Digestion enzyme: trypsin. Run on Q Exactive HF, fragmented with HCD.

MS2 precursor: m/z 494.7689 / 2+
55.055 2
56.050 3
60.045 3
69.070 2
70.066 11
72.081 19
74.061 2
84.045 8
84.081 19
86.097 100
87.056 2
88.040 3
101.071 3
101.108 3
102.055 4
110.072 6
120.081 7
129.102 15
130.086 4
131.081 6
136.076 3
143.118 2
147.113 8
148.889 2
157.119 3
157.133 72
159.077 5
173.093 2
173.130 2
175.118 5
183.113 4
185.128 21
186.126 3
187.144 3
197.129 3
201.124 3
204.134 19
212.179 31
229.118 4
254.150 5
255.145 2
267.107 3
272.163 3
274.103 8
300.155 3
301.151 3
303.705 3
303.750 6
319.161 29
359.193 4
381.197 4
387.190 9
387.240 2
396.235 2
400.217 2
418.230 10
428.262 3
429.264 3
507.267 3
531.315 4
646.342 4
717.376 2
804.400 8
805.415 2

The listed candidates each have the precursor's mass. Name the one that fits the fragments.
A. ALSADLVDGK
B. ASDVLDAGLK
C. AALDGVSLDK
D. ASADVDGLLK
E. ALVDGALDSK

Best fit: A
The number of matched b and y ions is 11 for A, 3 for B, 1 for C, 2 for D and 3 for E.

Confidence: 0.99
Fragment annotation: immonium S at 60.045, immonium V at 72.081, immonium K-NH3 at 84.081, immonium L/I at 86.097, immonium D at 88.040, immonium K at 101.108, y1-H2O at 129.102, y1-NH3 at 130.086, SA-CO internal at 131.081, y1 at 147.113, a2 at 157.133, SA internal at 159.077, LS-CO internal at 173.130, LS-H2O internal at 183.113, b2 at 185.128, LS internal at 201.124, y2 at 204.134, DL internal at 229.118, b3-H2O at 254.150, b3 at 272.163, SAD internal at 274.103, ADL internal at 300.155, y3-H2O at 301.151, y3 at 319.161, y7 2+ at 359.193, LSAD internal at 387.190, y4-H2O at 400.217, y4 at 418.230, y5 at 531.315, y6 at 646.342, y7 at 717.376, y8 at 804.400